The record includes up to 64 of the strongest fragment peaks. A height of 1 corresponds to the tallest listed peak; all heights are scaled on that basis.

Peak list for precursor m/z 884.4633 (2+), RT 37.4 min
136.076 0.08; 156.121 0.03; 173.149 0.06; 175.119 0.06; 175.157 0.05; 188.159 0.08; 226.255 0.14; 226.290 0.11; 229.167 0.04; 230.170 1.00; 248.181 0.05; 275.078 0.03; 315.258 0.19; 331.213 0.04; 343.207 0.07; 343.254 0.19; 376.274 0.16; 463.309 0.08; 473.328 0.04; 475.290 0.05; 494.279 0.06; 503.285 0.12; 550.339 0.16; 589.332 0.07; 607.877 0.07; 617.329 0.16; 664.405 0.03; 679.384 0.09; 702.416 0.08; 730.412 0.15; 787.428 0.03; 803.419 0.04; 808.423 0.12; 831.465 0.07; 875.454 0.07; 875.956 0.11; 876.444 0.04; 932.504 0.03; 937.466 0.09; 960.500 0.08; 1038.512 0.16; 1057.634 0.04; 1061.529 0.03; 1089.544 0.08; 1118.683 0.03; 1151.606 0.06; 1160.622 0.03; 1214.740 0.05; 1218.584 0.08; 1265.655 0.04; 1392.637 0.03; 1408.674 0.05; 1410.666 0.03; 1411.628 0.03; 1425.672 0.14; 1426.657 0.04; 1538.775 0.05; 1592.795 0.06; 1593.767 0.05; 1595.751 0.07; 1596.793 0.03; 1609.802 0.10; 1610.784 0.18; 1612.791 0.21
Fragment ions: y1 at 376.274 | y2 at 463.309 | y3 at 550.339 | y4 at 679.384 | y5 at 808.423 | y6 at 937.466 | y7 at 1038.512 | y8 at 1151.606 | y9 at 1265.655 | y10 at 1425.672 | b1 at 343.254 | b2 at 503.285 | b3 at 617.329 | b4 at 730.412 | b5 at 831.465 | b6 at 960.500 | b7 at 1089.544 | b8 at 1218.584 | b10 at 1392.637 | a1 at 315.258 | a2 at 475.290 | a3 at 589.332 | a4 at 702.416 | a6 at 932.504 | parent-H2O++ at 875.454 | parent-NH3++ at 875.956 | int(C(cam)N) at 275.078 | intact tag at 230.170
Ranked matches: {"(tmt)-IC(cam)NLTEEESSK(tmt)": "99%"}
PTMs: a TMT 6/10/11-plex tag on the N-terminus, carbamidomethylation on C2 and a TMT 6/10/11-plex tag on K11; Formula: C68[13C]8H128N16[15N]2O27S; Mass error: -0.3 ppm; Source protein: Ubiquitin carboxyl-terminal hydrolase 34 (USP34, Q70CQ2); Residues: 131-141; Protein's organism: Homo sapiens

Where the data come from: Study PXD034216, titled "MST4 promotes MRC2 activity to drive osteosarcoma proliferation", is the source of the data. The sample under study is from Homo sapiens. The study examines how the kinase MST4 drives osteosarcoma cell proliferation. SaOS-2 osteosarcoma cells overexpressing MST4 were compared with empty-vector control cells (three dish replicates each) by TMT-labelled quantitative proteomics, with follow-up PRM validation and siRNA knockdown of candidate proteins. Experimental condition: strain: SaOS-2; material: osteosarcoma cells; tmt mix: MST4 overexpression and empty vector control, three replicates each. The proteins were cleaved with trypsin. The measurements used Orbitrap Fusion as the mass spectrometer and HCD for fragmentation.